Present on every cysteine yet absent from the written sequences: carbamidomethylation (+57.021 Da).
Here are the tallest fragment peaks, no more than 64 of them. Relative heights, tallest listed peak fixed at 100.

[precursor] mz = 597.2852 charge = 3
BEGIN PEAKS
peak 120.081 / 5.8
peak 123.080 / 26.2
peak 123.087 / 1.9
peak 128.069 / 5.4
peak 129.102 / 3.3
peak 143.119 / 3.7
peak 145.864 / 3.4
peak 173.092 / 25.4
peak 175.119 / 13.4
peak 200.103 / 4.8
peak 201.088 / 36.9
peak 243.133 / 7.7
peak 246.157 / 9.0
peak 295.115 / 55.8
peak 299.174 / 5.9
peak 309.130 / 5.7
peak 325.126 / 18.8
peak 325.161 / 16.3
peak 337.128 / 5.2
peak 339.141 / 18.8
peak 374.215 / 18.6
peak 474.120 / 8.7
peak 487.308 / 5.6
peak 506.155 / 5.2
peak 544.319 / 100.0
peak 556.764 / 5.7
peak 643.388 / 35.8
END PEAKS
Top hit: AEIEGEM(+15.99)GDAQVGLQAR
Match confidence: 0.90
PTMs: oxidation on M7
Elemental formula: C72H120N22O29S
Monoisotopic mass: 1788.8312 Da
Intensity explained: 57%
Bond coverage: 6 of 16
Protein: Protein RecA (recA, Q31RD9)
Position in protein: 158-174
Species: Synechococcus elongatus
Order not fixed by the main ion series: A1-E2, I3-Q11, G13-L14
Ions assigned: 544.319 y5, 201.088 b2, 643.388 y6, 173.092 a2, 374.215 y3, 175.119 y1, 246.157 y2, 243.133 internal EI, 299.174 internal AQV, 200.103 internal AQ

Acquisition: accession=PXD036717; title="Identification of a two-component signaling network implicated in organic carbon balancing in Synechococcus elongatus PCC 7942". In terms of species, the sample is from Synechococcus elongatus PCC 7942 = FACHB-805. Sample details: strain: PCC 7942; material: cells; genotype: sucrose export strain (CscB-SPS); extract: streptavidin-enriched biotinylated proteins; comparison: NblS-APEX2 bait versus parent strain without fusion. Proteolysis was carried out with trypsin. The mass spectrometer used for acquisition was Q Exactive. The peak lists were processed by MaxQuant, which moves fragments of known charge to their 1+ m/z.